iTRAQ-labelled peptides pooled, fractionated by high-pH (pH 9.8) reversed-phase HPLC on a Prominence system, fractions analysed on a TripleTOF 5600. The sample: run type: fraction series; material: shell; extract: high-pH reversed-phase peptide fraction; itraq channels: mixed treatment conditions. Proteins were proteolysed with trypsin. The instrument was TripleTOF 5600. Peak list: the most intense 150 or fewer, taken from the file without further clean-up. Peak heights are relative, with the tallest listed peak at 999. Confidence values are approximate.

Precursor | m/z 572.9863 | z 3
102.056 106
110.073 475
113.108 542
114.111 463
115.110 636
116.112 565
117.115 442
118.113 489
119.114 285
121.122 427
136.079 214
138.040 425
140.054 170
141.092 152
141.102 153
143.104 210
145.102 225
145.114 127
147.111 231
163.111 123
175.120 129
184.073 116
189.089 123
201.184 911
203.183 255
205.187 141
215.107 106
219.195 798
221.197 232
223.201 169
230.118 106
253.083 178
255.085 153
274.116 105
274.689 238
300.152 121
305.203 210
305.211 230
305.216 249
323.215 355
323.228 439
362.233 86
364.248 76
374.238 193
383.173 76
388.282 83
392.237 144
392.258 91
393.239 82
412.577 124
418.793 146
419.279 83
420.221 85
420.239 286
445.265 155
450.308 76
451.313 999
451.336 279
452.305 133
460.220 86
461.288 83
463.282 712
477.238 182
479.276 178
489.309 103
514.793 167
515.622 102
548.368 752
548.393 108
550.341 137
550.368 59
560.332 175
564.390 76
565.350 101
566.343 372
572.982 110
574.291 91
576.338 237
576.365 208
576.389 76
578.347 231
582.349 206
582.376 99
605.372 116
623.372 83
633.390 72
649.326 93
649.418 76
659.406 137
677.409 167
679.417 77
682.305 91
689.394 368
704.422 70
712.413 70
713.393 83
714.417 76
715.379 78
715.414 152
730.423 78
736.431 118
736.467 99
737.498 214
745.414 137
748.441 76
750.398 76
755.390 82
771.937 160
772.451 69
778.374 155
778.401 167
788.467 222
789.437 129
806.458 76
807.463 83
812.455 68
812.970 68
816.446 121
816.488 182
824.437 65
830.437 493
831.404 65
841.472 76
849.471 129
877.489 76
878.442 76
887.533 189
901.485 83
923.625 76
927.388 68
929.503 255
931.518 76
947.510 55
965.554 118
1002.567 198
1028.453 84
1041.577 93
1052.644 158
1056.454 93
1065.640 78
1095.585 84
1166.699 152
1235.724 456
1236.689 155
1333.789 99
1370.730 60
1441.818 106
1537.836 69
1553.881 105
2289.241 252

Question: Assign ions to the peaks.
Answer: 175.120 [y1 +R], 420.221 [y4 +GST], 477.238 [y5 +G], 689.394 [y7 +LV], 788.467 [y8 +V], 887.533 [y9 +V], 1002.567 [y10 +D], 392.237 [b1 +[iTRAQ8plex]-S], 479.276 [b2 +S], 578.347 [b3 +V], 715.414 [b4 +H], 830.437 [b5 +D], 929.503 [b6 +V], 514.793 [b7^2 +V], 1441.818 [b12], 771.937 [b13^2 +T], 460.220 [y5-NH3], 230.118 [y5-H2O^2], 560.332 [b3-H2O], 712.413 [b12-H2O^2], 364.248 [a1], 550.341 [a3], 110.073 [imm H], 305.216 [tag ion], 113.108 [tag reporter], 114.111 [tag reporter], 115.110 [tag reporter], 116.112 [tag reporter], 117.115 [tag reporter], 118.113 [tag reporter], 119.114 [tag reporter], 121.122 [tag reporter], 393.239 [b1 13C]

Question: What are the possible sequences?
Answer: [iTRAQ8plex]-SSVHDVVLVGGSTR
Match probability: 99%
Alternative assignments: n/a

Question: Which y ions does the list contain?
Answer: y1, y4, y5, y7, y8, y9 and y10.